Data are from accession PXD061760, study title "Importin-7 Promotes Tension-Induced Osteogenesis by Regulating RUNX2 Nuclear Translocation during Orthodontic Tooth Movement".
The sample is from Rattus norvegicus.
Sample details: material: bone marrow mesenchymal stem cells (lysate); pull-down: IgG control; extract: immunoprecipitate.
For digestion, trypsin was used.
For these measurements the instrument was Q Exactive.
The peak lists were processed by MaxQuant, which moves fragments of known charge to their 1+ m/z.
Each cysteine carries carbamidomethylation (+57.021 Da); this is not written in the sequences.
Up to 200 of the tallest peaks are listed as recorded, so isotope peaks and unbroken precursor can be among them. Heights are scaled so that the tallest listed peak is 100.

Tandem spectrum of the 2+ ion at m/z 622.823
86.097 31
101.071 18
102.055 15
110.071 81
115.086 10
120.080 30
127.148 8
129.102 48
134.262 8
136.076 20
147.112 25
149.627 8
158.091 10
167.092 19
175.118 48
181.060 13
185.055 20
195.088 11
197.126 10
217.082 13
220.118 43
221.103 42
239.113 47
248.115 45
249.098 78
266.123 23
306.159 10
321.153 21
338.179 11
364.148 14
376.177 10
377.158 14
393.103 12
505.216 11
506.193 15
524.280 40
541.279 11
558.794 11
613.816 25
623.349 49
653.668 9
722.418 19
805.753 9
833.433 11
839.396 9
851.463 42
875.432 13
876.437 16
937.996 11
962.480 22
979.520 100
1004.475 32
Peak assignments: 175.12: y1 +R; 338.18: y2 +Y; 524.28: y4 +SV; 722.42: y6 +VV; 851.46: y7 +E; 979.52: y8 +Q; 558.79: y9^2+ +H; 266.12: b2 +QH; 158.09: y1-NH3; 321.15: y2-NH3; 962.48: y8-NH3; 248.12: b2-H2O; 249.10: b2-NH3; 376.18: b3-H2O; 377.16: b3-NH3; 505.22: b4-H2O; 506.19: b4-NH3; 101.07: a1; 613.82: precursor-H2O^2+; 102.06: imm(E); 110.07: imm(H); 136.08: imm(Y)
Best match: QHQEVVSVYR
ID confidence: firm
Mods: none; Chemical formula: C54H85N17O17; Source protein: Ankycorbin (Rai14, Q5U312)